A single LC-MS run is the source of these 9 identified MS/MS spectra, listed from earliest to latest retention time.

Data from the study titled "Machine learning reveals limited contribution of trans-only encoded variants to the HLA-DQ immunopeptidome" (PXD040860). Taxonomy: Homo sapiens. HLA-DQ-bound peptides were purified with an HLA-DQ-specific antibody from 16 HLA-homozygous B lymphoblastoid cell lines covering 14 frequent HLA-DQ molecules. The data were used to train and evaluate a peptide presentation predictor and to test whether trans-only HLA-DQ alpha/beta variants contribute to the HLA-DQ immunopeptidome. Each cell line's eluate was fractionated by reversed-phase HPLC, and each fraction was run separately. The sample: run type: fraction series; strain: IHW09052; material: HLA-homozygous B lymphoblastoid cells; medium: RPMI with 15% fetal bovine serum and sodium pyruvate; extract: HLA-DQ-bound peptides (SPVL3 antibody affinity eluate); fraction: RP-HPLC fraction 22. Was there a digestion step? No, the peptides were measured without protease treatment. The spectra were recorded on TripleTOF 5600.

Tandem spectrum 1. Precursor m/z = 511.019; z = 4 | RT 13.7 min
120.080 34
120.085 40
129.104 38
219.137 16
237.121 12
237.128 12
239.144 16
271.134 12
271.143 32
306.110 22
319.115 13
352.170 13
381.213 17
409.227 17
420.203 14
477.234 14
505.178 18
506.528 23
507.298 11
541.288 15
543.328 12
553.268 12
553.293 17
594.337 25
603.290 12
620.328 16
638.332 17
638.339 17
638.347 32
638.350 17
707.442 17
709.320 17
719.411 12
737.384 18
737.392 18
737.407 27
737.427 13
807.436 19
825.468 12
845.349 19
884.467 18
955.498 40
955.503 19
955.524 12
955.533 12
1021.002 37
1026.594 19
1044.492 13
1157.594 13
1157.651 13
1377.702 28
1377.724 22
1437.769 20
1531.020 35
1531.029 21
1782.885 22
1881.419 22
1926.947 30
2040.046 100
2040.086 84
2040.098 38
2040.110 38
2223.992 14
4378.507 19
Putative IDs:
* IKADHVSTYAAFVQTHRP 0.90
Calculated mass: 2040.0541 Da; Intensity explained: 19%; Precursor neutral mass: 2040.047 Da
Peak annotations:
955.498  y17-H2O++
120.080  F immonium
1377.702  y12
737.407  y6
506.528  p-H2O++++
1782.885  y16-NH3
955.503  y8
884.467  y7
409.227  y3
638.339  y5
620.328  y5-H2O
1157.594  b11

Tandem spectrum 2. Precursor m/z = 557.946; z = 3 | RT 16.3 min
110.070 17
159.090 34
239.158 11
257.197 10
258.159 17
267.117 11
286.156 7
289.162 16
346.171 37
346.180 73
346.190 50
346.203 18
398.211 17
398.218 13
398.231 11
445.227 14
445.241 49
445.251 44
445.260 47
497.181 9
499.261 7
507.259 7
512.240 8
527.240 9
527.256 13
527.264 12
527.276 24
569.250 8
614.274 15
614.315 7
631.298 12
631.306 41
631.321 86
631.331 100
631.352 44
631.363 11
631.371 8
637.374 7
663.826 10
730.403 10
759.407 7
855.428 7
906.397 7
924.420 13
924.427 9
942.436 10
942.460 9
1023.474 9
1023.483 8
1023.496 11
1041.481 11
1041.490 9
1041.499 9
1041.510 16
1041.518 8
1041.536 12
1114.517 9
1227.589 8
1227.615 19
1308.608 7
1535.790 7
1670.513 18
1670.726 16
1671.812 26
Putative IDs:
* LFHEPGSSSVWVGGRG 0.90
Calculated mass: 1670.8165 Da; Intensity explained: 31%; Precursor neutral mass: 1670.816 Da
Peak annotations:
631.331  y6
346.180  y4
445.251  y5
159.090  W immonium
110.070  H immonium
289.162  y3
924.420  b9-H2O
398.218  b3
527.264  b4
942.436  b9
730.403  y7
663.826  b12++
1041.499  b10
1227.589  b11
1023.483  b10-H2O

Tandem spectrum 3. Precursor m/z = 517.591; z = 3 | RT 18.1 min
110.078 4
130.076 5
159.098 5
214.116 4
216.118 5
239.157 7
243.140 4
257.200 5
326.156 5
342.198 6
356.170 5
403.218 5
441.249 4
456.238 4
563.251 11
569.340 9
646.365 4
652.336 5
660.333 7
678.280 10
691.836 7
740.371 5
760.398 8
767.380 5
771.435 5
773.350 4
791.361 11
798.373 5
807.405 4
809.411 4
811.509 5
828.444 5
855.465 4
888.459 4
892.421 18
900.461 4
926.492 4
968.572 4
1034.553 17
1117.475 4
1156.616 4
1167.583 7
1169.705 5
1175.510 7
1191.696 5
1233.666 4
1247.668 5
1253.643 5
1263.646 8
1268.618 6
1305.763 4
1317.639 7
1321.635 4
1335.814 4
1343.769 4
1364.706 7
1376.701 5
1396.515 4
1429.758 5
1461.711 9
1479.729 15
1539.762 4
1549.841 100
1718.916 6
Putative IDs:
* APNTFKTLDSWRD 0.99
Calculated mass: 1549.7525 Da; Intensity explained: 24%; Precursor neutral mass: 1549.751 Da
Peak annotations:
892.421  y7
1479.729  y12
563.251  y4
791.361  y6
678.280  y5
1461.711  y12-H2O
760.398  b7
691.836  y11++
1167.583  y9
1268.618  y10
740.371  y12++
773.350  y6-H2O
855.465  b8-H2O

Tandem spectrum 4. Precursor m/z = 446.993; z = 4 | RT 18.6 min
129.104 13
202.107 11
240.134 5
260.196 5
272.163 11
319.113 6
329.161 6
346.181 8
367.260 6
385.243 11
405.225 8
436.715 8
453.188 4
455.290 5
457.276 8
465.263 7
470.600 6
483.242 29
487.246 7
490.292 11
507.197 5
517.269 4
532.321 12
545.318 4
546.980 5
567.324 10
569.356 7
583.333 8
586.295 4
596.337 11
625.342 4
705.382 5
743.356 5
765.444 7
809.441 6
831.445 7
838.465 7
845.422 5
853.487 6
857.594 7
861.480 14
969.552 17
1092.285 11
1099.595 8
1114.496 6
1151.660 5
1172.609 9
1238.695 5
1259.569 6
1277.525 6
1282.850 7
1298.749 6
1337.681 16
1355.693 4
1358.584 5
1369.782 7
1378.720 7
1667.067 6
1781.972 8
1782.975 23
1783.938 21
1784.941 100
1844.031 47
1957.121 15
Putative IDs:
* M[Oxidation]PLEFKTLNVLHNRG 0.90
Calculated mass: 1783.9403 Da; Intensity explained: 16%; Precursor neutral mass: 1783.943 Da
Peak annotations:
483.242  y4
596.337  y5
567.324  y10-H2O++
1172.609  b10-NH3
346.181  y3
405.225  y7++
809.441  y7
329.161  y3-NH3
1298.749  y11
1151.660  y10
845.422  b7-H2O
705.382  y12-H2O++

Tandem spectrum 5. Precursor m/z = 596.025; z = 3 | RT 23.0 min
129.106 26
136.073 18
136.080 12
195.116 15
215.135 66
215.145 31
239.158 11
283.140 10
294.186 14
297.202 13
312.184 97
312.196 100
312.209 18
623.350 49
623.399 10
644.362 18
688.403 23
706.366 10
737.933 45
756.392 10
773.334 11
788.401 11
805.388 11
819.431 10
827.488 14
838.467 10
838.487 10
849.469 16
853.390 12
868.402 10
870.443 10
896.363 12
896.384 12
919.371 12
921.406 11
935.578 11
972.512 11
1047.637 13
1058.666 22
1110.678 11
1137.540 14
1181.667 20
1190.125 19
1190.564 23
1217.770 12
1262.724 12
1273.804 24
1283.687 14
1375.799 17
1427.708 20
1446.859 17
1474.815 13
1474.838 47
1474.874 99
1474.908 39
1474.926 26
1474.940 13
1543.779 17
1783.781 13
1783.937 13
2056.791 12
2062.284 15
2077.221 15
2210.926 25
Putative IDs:
* APKQVIKPTFAPPVPPV 0.90
Calculated mass: 1785.0553 Da; Intensity explained: 31%; Precursor neutral mass: 1785.053 Da
Peak annotations:
312.196  y3
1474.874  b14
215.135  y2
623.350  y12-NH3++
737.933  b14++
688.403  b13++
1375.799  b13
1262.724  y12
1110.678  b10

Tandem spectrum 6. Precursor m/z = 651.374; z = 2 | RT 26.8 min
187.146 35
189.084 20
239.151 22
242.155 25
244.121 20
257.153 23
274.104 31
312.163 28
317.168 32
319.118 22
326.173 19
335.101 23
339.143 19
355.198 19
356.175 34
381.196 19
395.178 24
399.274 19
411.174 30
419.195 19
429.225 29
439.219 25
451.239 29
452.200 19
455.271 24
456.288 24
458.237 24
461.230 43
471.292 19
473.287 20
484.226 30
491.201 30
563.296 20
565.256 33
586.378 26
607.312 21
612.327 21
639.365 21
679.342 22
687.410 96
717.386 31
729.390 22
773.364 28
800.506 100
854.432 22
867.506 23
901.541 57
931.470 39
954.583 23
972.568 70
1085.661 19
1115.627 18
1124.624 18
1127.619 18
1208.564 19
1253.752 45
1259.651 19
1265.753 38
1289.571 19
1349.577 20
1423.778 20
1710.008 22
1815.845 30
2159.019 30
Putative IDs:
* ESLATLTIQGIR 0.99
Calculated mass: 1300.7351 Da; Intensity explained: 26%; Precursor neutral mass: 1300.733 Da
Peak annotations:
800.506  y7
687.410  y6
972.568  y9
901.541  y8
586.378  y5
455.271  y4-H2O
954.583  y9-H2O
189.084  a2
473.287  y4
1085.661  y10
1127.619  b11

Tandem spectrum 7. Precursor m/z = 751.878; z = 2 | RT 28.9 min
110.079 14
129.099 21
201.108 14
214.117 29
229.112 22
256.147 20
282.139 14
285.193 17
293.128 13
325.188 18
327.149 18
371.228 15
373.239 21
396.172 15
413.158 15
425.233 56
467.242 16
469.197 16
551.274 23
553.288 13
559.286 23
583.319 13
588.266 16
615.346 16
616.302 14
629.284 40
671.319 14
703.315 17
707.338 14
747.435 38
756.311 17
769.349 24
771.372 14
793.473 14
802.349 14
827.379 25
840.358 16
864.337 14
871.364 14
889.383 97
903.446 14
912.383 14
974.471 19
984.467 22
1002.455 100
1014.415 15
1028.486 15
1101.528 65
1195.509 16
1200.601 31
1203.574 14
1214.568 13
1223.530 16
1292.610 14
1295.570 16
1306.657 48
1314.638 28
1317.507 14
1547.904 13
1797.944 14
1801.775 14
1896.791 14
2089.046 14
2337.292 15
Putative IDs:
* SPTGAMASADIVVGGVA 0.90
Calculated mass: 1501.7446 Da; Intensity explained: 26%; Precursor neutral mass: 1501.741 Da
Peak annotations:
1002.455  b11
889.383  b10
1101.528  b12
1200.601  b13
1314.638  b15
974.471  a11
703.315  b8
871.364  b10-H2O

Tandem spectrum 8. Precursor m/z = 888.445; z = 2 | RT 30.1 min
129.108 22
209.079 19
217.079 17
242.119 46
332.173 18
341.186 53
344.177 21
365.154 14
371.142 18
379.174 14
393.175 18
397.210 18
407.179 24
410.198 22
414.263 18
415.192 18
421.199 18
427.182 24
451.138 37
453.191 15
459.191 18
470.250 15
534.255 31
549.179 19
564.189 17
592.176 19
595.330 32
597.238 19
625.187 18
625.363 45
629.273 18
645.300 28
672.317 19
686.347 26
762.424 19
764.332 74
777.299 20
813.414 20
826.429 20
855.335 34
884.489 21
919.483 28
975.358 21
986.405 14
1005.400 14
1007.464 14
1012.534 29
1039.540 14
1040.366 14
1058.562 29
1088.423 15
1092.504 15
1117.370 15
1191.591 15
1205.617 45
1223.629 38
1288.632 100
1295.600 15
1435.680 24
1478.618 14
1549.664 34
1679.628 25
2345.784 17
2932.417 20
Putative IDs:
* SPGVFPVTVQPPHCVPD 0.90
Calculated mass: 1774.8712 Da; Intensity explained: 22%; Precursor neutral mass: 1774.875 Da
Peak annotations:
1288.632  y12
764.332  y7
341.186  b4
1012.534  b10
1435.680  y13
884.489  b9
813.414  b16-NH3++
1191.591  y11
1092.504  y10

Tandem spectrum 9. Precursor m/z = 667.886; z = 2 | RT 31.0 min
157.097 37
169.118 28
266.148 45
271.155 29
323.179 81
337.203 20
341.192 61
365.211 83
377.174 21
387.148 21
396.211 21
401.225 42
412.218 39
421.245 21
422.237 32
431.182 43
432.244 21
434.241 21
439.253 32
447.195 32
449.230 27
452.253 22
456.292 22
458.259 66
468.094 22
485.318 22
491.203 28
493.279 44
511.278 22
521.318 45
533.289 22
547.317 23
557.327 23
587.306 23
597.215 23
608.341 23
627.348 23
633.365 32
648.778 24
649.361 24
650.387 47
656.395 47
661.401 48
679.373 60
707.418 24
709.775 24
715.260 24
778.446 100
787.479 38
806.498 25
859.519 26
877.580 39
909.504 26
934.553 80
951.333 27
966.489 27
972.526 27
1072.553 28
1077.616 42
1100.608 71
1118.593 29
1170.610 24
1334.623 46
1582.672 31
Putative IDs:
* AGPPVASVVVGPSVV 0.90
Calculated mass: 1333.7606 Da; Intensity explained: 20%; Precursor neutral mass: 1333.757 Da
Peak annotations:
778.446  b9
1100.608  b13-H2O
458.259  y5
679.373  b8
656.395  y7
493.279  b6
422.237  b5
557.327  y6